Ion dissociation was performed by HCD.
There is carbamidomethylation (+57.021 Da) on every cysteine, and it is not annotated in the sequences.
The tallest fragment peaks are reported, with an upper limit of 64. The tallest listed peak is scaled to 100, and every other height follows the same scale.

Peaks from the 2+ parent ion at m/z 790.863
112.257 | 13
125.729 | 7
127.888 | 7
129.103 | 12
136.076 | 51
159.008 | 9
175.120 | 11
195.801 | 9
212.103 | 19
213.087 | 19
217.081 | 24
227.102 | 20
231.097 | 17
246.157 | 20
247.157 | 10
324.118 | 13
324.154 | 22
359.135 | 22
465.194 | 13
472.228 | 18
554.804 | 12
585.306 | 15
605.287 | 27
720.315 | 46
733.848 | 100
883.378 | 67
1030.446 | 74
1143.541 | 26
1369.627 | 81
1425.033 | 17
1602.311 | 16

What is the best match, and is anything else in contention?
GGPPELFYDETEAR
Confidence: almost certain

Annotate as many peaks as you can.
[(136.076, "Y immonium"), (175.120, "y1"), (212.103, "b3"), (213.087, "int. ET-H2O"), (227.102, "int. PE"), (231.097, "int. ET"), (246.157, "y2"), (324.154, "int. PPE"), (605.287, "y5"), (720.315, "y6"), (733.848, "y12^2"), (883.378, "y7"), (1030.446, "y8"), (1143.541, "y9"), (1369.627, "y11")]

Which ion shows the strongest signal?
Assignment for m/z 733.848: y12^2, i.e. the last 12 residues (PPELFYDETEAR), charge 2+.

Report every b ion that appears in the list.
b3.

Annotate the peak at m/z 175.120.
m/z 175.120 corresponds to y1, i.e. the last residue (R), charge 1+.

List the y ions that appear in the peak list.
y1, y2, y5, y6, y7, y8, y9, y11 and y12.